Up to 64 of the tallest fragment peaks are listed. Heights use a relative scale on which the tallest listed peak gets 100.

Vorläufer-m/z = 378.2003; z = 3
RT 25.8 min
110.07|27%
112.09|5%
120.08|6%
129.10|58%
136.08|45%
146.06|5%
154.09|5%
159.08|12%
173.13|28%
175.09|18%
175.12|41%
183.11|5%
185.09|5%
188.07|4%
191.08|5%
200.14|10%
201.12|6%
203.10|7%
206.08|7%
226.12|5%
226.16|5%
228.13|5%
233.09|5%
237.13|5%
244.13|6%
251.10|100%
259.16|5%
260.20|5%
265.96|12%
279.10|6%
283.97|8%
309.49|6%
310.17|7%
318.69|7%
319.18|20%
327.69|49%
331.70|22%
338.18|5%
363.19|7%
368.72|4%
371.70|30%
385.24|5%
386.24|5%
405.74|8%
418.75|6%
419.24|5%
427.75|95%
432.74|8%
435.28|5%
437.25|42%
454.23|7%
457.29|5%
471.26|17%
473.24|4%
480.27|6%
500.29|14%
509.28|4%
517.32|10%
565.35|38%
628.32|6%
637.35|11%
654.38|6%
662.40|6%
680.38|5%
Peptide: DYTVHSVRR (confidence 0.99)
Modifications: none
Molecular formula: C48H77N17O15
Calculated mass: 1131.5785 Da
Precursor mass error: +0.5 ppm
Intensity explained: 55%
Cleavages seen: 5 of 8
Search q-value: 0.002
Source protein: Tripeptidyl-peptidase 2 (TPP2, P29144)
Protein's organism: Homo sapiens
Measured neutral mass: 1131.579 Da
Residues the ladder does not order: T3-V4, S6-R8
Identified fragments: a2 (251.10); y7^2+ (427.75); y5^2+ (327.69); imm(Y) (136.08); y1 (175.12); int. TV-CO (173.13); imm(H) (110.07); y5-NH3^2+ (319.18); y4-NH3 (500.29); y5-NH3 (637.35); y4 (517.32); y5-H2O^2+ (318.69); int. HSVR (480.27); b2 (279.10); y5 (654.38); int. TV (201.12); y7-H2O^2+ (418.75); y7-NH3^2+ (419.24); int. TV-H2O (183.11); y4^2+ (259.16); int. TVH (338.18); int. VH (237.13); imm(R-NH3) (112.09); y8^2+ (509.28); y6-NH3^2+ (368.72)

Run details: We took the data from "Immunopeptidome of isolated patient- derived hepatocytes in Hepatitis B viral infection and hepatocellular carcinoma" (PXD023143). The biological source of the sample is Homo sapiens. Sample conditions: extract: HLA-I bound peptides (immunoprecipitation). Was there a digestion step? No, the peptides were measured without protease treatment. The mass spectrometer used was Orbitrap Fusion Lumos, with HCD as the fragmentation method.